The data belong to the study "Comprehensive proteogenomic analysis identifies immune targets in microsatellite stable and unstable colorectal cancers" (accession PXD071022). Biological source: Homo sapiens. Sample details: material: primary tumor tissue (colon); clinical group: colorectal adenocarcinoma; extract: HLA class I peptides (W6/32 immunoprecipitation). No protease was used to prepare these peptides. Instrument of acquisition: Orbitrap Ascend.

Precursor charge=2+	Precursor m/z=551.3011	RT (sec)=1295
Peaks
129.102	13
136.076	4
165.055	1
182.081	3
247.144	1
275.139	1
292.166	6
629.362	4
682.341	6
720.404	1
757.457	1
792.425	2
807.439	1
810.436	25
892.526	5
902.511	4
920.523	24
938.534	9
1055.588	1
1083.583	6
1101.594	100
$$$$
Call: YKKGKDSLY
Conf.: confident, 99%
Modified residues: none | Mass error: +0.9 ppm | Explained intensity: 88% | Backbone bonds with an ion: 6 of 8
Matched peaks:
  136.076 imm. Y
  182.081 y_1
  275.139 b_2-NH3
  292.166 b_2
  682.341 y_6
  720.404 b_6
  792.425 y_7-H2O
  807.439 b_7
  810.436 y_7
  892.526 a_8
  902.511 b_8-H2O
  920.523 b_8
  938.534 y_8
  1101.594 precursor